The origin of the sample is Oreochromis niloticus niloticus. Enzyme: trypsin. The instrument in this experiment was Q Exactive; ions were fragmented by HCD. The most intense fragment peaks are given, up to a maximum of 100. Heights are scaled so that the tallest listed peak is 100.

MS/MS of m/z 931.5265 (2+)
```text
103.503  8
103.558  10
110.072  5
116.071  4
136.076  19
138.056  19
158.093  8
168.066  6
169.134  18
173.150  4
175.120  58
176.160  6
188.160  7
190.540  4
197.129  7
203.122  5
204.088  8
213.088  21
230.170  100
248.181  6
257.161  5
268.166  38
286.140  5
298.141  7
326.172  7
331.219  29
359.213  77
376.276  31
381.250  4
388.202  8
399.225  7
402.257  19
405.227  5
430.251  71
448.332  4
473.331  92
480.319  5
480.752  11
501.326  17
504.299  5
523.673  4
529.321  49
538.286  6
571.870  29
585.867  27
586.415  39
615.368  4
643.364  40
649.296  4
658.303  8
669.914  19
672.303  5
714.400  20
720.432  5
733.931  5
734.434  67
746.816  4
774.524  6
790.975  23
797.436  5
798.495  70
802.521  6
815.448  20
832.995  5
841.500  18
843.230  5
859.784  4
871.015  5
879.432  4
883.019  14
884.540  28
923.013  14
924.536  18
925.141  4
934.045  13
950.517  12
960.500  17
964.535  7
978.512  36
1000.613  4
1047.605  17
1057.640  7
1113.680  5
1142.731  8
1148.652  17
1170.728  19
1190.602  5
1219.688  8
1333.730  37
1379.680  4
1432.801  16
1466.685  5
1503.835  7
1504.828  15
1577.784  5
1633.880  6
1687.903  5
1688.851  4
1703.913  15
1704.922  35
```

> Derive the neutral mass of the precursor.
From (m/z − 1.00728) × 2 we get 1861.038 Da.

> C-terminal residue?
Arginine (R)

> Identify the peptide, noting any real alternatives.
1. [+229.1629]-EAVNATYPVAIVMVR (prob. 0.99)

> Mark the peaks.
whole tag = 230.170, b1 = 359.213, b2 = 430.251, y1 = 175.120, b3 = 529.321, b4 = 643.364, internal PVA = 268.166, y12 = 1333.730, b7 = 978.512, a1 = 331.219, y8 = 884.540, b6 = 815.448, b5 = 714.400, imm. Y = 136.076, a2 = 402.257, y10 = 1148.652, a3 = 501.326, b7-H2O = 960.500, y9 = 1047.605, y13 = 1432.801, p-NH3++ = 923.013, a7 = 950.517, y1-NH3 = 158.093, y11 = 1219.688, y3-NH3 = 388.202, y14 = 1503.835, y4 = 504.299, internal PVAIV = 480.319, y3 = 405.227, y2-NH3 = 257.161, b6-H2O = 797.436, a4 = 615.368, internal PVAI = 381.250
Likely interfering peptide: [+229.1629]-QSK[+229.1629]PTGLPAEITTTLPDLPK[+229.1629]/3 at m/z 932.22, with y1 = 376.276, y2 = 473.331, y3 = 586.415, y5 = 798.495, b3 = 802.521, b6 = 1057.640, y8 = 1113.680, b7 = 1170.728